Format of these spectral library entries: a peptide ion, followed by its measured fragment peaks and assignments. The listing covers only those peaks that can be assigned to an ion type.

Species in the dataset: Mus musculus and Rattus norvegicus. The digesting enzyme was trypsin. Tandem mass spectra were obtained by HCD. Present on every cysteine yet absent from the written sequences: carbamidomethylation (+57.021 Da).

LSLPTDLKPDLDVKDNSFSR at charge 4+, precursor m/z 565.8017
```
[120.081,751] <Imm-F>
[173.128,788] <a2+>
[175.119,606] <y1+>
[183.112,264] <b2-H2O+>
[201.123,518] <b2+>
[296.196,212] <b3-H2O+>
[427.216,409] <y7++>
[476.745,809] <y8++>
[487.502,425] <y17++++>
[487.749,275] <y17++++ M+1>
[525.744,170] <y9-NH3++>
[590.800,245] <y10++>
[610.290,240] <y5+>
[617.310,244] <y16+++>
[649.663,999] <y17+++>
[696.841,735] <y12++>
[760.888,257] <y13++>
[817.423,164] <y14++>
[853.411,251] <y7+>
[874.932,177] <y15++>
[952.484,167] <y8+>
[973.988,174] <y17++>
[1392.673,289] <y12+>
```
Probability: 99%